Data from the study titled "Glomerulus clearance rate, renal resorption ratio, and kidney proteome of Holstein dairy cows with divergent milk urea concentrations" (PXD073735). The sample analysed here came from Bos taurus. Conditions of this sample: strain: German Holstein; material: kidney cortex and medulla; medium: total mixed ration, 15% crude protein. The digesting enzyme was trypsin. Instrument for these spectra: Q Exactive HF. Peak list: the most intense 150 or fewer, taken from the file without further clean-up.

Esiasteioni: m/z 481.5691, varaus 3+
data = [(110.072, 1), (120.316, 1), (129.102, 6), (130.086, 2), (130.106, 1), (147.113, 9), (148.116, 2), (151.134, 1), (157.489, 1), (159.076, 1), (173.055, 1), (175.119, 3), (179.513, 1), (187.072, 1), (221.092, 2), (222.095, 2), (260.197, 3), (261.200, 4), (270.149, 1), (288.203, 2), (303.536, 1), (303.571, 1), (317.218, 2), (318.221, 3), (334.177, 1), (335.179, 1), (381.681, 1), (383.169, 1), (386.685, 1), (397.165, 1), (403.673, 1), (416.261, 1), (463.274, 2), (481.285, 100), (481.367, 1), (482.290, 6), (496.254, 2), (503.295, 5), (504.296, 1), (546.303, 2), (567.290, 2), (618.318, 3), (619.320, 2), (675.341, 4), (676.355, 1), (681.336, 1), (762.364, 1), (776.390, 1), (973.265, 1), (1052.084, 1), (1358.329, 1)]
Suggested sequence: TSHGLANSGDSQLR
Match probability: 99%
Modifications: none | Theoretical neutral mass: 1441.6910 Da | Precursor error: -3.8 ppm | Matched intensity: 15% | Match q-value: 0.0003 | Protein match: AIG1-type G domain-containing protein (LOC768255, A0A3Q1MAF9) | Residues: 11-24 | Taxon: Bos taurus | Observed mass: 1441.685 Da | Order not shown by the fragments: T1-G4
Ions assigned:
Imm-H: 110.07
y1: 175.12
y2: 288.20
b4: 383.17
y3: 416.26
b5: 496.25
y4: 503.30
y4 isotope: 504.30
b6: 567.29
y5: 618.32
y5 isotope: 619.32
y6: 675.34
b7: 681.34
y7: 762.36